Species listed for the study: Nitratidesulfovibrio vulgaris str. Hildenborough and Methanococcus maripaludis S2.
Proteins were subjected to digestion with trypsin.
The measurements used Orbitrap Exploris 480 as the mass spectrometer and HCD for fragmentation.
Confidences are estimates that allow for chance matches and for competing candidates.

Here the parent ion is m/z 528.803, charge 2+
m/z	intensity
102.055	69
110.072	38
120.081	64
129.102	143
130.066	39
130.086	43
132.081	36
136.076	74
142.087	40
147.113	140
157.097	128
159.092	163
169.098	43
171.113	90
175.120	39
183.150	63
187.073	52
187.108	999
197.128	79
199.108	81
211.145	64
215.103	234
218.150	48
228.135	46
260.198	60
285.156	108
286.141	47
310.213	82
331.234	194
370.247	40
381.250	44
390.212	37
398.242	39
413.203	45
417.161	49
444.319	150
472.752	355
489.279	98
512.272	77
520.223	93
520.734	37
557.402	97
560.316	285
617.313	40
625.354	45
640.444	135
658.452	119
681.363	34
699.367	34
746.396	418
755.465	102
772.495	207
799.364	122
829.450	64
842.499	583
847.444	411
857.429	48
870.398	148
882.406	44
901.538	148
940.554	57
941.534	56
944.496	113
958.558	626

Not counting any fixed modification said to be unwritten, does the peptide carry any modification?
No.

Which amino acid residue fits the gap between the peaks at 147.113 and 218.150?
Taking the difference yields 71.037, in agreement with alanine (A), residue mass 71.037.

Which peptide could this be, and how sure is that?
1. DVSDIPVIAK | 99%

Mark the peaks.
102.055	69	?
110.072	38	?
120.081	64	?
129.102	143	y1-H2O
130.066	39	?
130.086	43	y1-NH3
132.081	36	?
136.076	74	?
142.087	40	?
147.113	140	y1
157.097	128	?
159.092	163	?
169.098	43	?
171.113	90	?
175.120	39	?
183.150	63	?
187.073	52	?
187.108	999	a2
197.128	79	?
199.108	81	?
211.145	64	?
215.103	234	b2
218.150	48	y2
228.135	46	?
260.198	60	?
285.156	108	?
286.141	47	?
310.213	82	internal-IPV
331.234	194	y3
370.247	40	?
381.250	44	internal-PVIA
390.212	37	?
398.242	39	?
413.203	45	internal-SDIP
417.161	49	b4
444.319	150	?
472.752	355	?
489.279	98	?
512.272	77	?
520.223	93	?
520.734	37	?
557.402	97	?
560.316	285	?
617.313	40	?
625.354	45	?
640.444	135	y6
658.452	119	?
681.363	34	?
699.367	34	?
746.396	418	?
755.465	102	y7
772.495	207	?
799.364	122	?
829.450	64	?
842.499	583	y8
847.444	411	?
857.429	48	?
870.398	148	?
882.406	44	?
901.538	148	?
940.554	57	?
941.534	56	?
944.496	113	?
958.558	626	?